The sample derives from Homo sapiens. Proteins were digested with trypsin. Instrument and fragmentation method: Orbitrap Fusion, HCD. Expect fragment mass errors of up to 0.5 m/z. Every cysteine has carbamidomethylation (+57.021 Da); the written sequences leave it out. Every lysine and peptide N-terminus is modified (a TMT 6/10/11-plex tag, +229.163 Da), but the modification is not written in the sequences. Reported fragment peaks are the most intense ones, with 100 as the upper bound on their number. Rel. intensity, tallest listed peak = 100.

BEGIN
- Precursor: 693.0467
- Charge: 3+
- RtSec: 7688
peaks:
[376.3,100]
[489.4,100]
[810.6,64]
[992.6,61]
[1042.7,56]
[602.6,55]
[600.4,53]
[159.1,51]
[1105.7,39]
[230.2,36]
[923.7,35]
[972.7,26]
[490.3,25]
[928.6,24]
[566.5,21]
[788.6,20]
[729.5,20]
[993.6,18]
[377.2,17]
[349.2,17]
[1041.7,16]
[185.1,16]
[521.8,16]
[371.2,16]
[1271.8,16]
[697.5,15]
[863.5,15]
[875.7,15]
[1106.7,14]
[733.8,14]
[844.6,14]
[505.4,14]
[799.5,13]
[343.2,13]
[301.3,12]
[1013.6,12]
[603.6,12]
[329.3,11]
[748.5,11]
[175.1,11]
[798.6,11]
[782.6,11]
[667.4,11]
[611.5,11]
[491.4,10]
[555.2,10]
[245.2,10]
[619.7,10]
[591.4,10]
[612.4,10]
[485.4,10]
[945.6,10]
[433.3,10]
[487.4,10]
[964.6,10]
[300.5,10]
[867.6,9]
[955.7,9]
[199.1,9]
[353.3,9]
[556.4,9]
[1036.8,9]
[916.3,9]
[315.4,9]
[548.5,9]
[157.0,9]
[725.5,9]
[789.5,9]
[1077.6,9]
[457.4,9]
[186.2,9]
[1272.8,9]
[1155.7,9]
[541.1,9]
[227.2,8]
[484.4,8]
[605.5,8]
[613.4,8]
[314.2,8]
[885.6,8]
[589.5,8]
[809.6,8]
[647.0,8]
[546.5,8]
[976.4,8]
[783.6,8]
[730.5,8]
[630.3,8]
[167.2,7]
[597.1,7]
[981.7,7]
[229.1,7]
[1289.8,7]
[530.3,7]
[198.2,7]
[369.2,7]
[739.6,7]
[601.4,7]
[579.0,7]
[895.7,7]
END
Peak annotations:
- y1 +K, 376.3
- y2 +I, 489.4
- y3 +I, 602.6
- y4 +W, 788.6
- y5 +S, 875.7
- y6 +P, 972.7
- b4, 748.5
- b5 +D, 863.5
- b6 +E, 992.6
- b7 +L, 1105.7
- b9 +PS, 1289.8
- y6-NH3, 955.7
- a1, 315.4
- a3, 591.4
- imm W, 159.1
- y1+i, 377.2
- y3+i, 603.6
- y4+i, 789.5
- b6+i, 993.6
- b7+i, 1106.7
Interpretation: LM(+15.99)EEDELPSWIIK 99%
Modified residues: oxidation on M2
Molecular formula: C89[13C]8H155N17[15N]2O28S
Bond coverage: 9 of 12